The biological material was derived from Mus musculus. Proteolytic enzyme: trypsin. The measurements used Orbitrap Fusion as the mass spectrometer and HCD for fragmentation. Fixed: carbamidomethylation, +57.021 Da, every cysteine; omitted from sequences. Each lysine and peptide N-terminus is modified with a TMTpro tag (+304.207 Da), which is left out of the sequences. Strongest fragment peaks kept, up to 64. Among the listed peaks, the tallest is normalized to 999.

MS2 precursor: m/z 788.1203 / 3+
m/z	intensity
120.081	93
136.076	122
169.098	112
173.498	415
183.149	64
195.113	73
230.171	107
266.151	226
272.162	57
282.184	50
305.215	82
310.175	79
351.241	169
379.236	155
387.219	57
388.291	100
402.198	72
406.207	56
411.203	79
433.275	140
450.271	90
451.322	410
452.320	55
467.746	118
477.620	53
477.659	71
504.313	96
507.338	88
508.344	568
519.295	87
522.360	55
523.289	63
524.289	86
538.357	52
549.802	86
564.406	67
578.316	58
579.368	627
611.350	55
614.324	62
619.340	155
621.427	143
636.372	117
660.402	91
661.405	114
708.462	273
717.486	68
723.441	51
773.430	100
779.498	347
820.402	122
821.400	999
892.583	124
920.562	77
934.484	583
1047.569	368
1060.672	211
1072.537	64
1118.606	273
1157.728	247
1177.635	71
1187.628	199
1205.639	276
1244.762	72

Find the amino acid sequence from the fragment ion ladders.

The precursor appears at m/z 788.1203 with charge 3+; its neutral mass is 2361.339 Da.

y-ion series, C-terminus onward, starting at 19.018 (water plus a proton):
y1 451.322: +432.304 = K(+304.21)
y2 508.344: +57.022 = G
y3 621.427: +113.083 = L/I
y4 708.462: +87.035 = S
y5 779.498: +71.036 = A
y6 892.583: +113.085 = L/I
y8 1060.672: +168.089 = a gap that fits A + P (order open)
y9 1157.728: +97.056 = P
y10 1244.762: +87.034 = S
Last y ion to MH+: 1117.58 = a gap, not read here

From the N-terminus, the b series, with one proton (1.007) as its origin:
b(n) 433.275: +432.268 = a gap that fits Q, or A + G, after taking off the terminal +304.21 (order open)
b(n) 504.313: +71.038 = A
b(n) 619.340: +115.027 = D
b(n) 821.400: +202.060 = a gap that fits A + M, or D + S (order open)
b(n) 934.484: +113.084 = L/I
b(n) 1047.569: +113.085 = L/I
b(n) 1118.606: +71.037 = A
b(n) 1205.639: +87.033 = S

Sequence with mass gaps: {432.268}AD{202.060}LLASP{168.089}LASLGK. L = Leu or Ile.

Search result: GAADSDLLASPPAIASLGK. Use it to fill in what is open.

- [TMTpro]-GA: calculated 432.266, observed 432.268
- SD: calculated 202.059, observed 202.060
- PA: calculated 168.090, observed 168.089
Whole peptide: calculated 2361.340 Da, measured 2361.339.

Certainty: 0.99
Ion assignments:
  169.10 int. PA
  195.11 int. PP
  266.15 int. PPA
  272.16 int. LAS
  282.18 int. PAI
  305.22 tag ion
  379.24 int. PPAI
  433.28 b_2+
  450.27 int. PPAIA
  451.32 y_1+
  504.31 b_3+
  508.34 y_2+
  579.37 y_9++
  619.34 b_4+
  621.43 y_3+
  708.46 y_4+
  779.50 y_5+
  821.40 b_6+
  892.58 y_6+
  934.48 b_7+
  1047.57 b_8+
  1060.67 y_8+
  1118.61 b_9+
  1157.73 y_9+
  1187.63 b_10-H2O+
  1205.64 b_10+
  1244.76 y_10+